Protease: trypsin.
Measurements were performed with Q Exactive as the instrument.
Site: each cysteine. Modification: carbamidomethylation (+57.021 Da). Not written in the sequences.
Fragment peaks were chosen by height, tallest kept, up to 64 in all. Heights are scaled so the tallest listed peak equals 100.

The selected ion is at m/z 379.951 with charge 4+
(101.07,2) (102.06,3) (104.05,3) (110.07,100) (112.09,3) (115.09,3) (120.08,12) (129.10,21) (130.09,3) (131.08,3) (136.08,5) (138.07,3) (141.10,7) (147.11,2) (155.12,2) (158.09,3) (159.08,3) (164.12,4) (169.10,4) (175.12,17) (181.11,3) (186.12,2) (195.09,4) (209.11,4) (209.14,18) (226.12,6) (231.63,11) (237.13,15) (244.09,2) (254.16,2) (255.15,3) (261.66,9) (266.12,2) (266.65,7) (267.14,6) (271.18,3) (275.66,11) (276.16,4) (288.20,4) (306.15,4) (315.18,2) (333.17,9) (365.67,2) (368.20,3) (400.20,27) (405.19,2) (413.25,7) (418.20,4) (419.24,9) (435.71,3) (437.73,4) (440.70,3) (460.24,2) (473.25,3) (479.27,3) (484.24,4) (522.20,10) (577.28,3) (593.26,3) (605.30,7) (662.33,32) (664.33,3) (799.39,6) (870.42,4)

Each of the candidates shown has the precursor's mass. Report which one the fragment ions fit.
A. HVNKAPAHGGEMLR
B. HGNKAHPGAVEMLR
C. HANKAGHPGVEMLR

A: HVNKAPAHGGEMLR. Compare the matched b and y ions: 13 for A, 8 for B and 6 for C.

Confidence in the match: 99%
Peak annotations: 175.12 = y1; 288.20 = y2; 419.24 = y3; 605.30 = y5; 662.33 = y6; 799.39 = y7; 400.20 = y7^2+; 870.42 = y8; 435.71 = y8^2+; 484.24 = y9^2+; 237.13 = b2; 479.27 = b4; 275.66 = b5^2+; 158.09 = y1-NH3; 271.18 = y2-NH3; 333.17 = b3-H2O; 231.63 = b4-NH3^2+; 266.65 = b5-H2O^2+; 267.14 = b5-NH3^2+; 315.18 = b6-H2O^2+; 209.14 = a2; 141.10 = internal-AP-CO; 169.10 = internal-AP; 195.09 = internal-HG; 244.09 = internal-GGE; 266.12 = internal-AHG; 306.15 = internal-PAH; 413.25 = internal-VNKA; 102.06 = immonium E; 104.05 = immonium M; 110.07 = immonium H; 112.09 = immonium R-NH3